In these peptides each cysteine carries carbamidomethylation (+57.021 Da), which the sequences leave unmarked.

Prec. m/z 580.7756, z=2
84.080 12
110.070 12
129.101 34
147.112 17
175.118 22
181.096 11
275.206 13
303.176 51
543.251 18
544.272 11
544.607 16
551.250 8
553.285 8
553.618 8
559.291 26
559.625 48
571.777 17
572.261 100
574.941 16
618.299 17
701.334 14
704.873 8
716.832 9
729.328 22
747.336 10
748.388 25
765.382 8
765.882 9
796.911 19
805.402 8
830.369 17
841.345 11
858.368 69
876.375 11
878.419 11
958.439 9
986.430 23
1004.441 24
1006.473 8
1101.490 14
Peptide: RQEEWEQR
Reliability: almost certain, 99%
Mods: none | Calculated monoisotopic mass: 1159.5370 Da | Mass error: -0.3 ppm | Bond coverage: 7 of 7 | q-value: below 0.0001 | Protein match: Rhoptry protein ROP13 (ROP13, A0A125YIL1) | Protein's organism: Toxoplasma gondii
Ion assignments: {"175.12": "y1", "303.18": "y2", "618.30": "y4", "747.34": "y5", "876.38": "y6", "1004.44": "y7", "543.25": "b4", "729.33": "b5", "858.37": "b6", "986.43": "b7", "841.35": "b6-17", "701.33": "a5", "958.44": "a7", "572.26": "p-17^2"}

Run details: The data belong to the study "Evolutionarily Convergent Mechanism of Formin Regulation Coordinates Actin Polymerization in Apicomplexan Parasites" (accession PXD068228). Sample organism: Toxoplasma gondii ME49. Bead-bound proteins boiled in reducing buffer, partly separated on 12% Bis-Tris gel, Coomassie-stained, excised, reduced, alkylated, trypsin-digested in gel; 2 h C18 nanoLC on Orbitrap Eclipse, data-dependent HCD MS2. The sample: strain: ME49; extract: in-gel tryptic digest. Digestion: trypsin. Acquired on Orbitrap Eclipse.